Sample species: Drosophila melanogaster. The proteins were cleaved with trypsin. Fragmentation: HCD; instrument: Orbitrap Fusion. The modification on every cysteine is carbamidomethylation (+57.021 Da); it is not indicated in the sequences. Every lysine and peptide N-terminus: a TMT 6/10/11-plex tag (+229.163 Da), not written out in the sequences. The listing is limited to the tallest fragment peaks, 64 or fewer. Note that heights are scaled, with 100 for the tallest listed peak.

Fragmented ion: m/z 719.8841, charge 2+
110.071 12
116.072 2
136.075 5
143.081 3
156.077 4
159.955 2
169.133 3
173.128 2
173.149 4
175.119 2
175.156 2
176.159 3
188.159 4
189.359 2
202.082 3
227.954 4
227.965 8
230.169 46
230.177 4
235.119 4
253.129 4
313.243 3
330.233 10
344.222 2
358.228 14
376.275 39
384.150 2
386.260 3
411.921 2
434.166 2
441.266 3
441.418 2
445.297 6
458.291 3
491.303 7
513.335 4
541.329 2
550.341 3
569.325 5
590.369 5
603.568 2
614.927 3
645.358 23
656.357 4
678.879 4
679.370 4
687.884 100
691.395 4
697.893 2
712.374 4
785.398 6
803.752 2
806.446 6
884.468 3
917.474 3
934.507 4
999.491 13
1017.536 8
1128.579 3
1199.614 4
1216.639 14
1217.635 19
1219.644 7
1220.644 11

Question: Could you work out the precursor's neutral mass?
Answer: The m/z less the proton mass (1.00728), all multiplied by 2, is 1437.754 Da.

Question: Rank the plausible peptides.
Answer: QM(ox)QSEVDK 0.99

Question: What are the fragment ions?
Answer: tag ion (230.169); a1 (330.233); b1 (358.228); y1 (376.275); b2-CH4SO (441.266); y2 (491.303); b3-CH4SO (569.325); y3 (590.369); b4-CH4SO (656.357); prec-CH4SO 2+ (687.884); b5-CH4SO (785.398); y5 (806.446); b6-CH4SO (884.468); y6-NH3 (917.474); y6 (934.507); b7-CH4SO (999.491); y7-CH4SO (1017.536)

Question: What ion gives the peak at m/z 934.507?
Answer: Assignment for m/z 934.507: y6, i.e. the last 6 residues (QSEVDK), charge 1+.